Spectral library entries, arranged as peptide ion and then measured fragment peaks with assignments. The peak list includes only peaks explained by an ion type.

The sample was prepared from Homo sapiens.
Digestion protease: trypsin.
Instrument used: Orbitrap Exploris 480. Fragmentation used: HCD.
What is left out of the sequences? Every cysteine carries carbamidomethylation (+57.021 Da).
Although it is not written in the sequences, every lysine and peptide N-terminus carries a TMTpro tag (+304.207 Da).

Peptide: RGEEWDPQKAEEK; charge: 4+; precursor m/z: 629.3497
159.09 108 [imm. W]
226.12 55 [internal-PQ]
305.21 166 [whole tag]
324.19 73 [b3²⁺]
388.71 105 [b4²⁺]
451.32 271 [y1]
539.27 999 [b6²⁺]
562.35 40 [y2-H2O]
580.36 115 [y2]
606.88 46 [y5²⁺]
658.42 41 [internal-PQK]
691.39 36 [y3-H2O]
709.41 130 [y3]
719.43 226 [y7²⁺]
759.39 87 [b4-NH3]
776.42 99 [b4]
780.44 170 [y4]
858.50 45 [internal-PQKAE]
1060.50 106 [b6-NH3]
1077.53 728 [b6]
Estimated confidence: 99%

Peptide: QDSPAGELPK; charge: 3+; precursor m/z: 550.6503
226.12 119 [internal-PAG]
274.69 354 [y2²⁺]
305.21 410 [whole tag]
355.16 76 [internal-PAGE]
433.27 140 [b1]
451.32 641 [y1]
548.30 322 [b2]
548.37 999 [y2]
607.34 63 [a3]
617.32 243 [b3-H2O]
635.33 576 [b3]
803.42 129 [b5]
860.44 172 [b6]
961.49 80 [a7]
989.49 231 [b7]
Estimated confidence: 99%

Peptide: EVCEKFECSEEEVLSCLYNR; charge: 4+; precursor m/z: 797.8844
120.08 590 [imm. F]
136.08 221 [imm. Y]
175.12 411 [y1]
289.16 209 [y2]
305.21 729 [whole tag]
434.26 267 [b1]
452.23 281 [y3]
533.33 266 [b2]
627.85 999 [b5²⁺]
701.39 499 [b6²⁺]
725.34 333 [y5]
765.91 661 [b7²⁺]
812.37 996 [y6]
837.41 207 [b8-NH3²⁺]
845.92 224 [b8²⁺]
925.46 686 [y7]
953.96 207 [b10²⁺]
1018.48 208 [b11²⁺]
1024.52 205 [y8]
1083.01 302 [b12²⁺]
1153.57 203 [y9]
Estimated confidence: 99%

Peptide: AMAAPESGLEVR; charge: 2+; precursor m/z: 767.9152
112.09 73 [imm. R-NH3]
158.09 172 [y1-NH3]
175.12 856 [y1]
227.10 187 [internal-PE]
257.16 147 [y2-NH3]
274.19 999 [y2]
296.12 68 [internal-PES-H2O]
305.21 211 [whole tag]
314.13 105 [internal-PES]
348.26 221 [a1]
369.18 59 [internal-AAPE]
371.16 69 [internal-PESG]
376.25 605 [b1]
387.19 92 [internal-ESGL]
479.30 69 [a2]
484.24 119 [internal-PESGL]
507.29 343 [b2]
550.33 86 [a3]
573.34 114 [y5]
578.33 561 [b3]
613.28 225 [internal-PESGLE]
621.37 64 [a4]
649.37 913 [b4]
660.37 672 [y6]
869.44 207 [y8-NH3]
875.46 97 [b6]
886.46 515 [y8]
940.47 55 [y9-NH3]
957.50 272 [y9]
1019.52 160 [b8]
1028.54 294 [y10]
1132.60 56 [b9]
1159.58 339 [y11]
1261.65 61 [b10]
Estimated confidence: 99%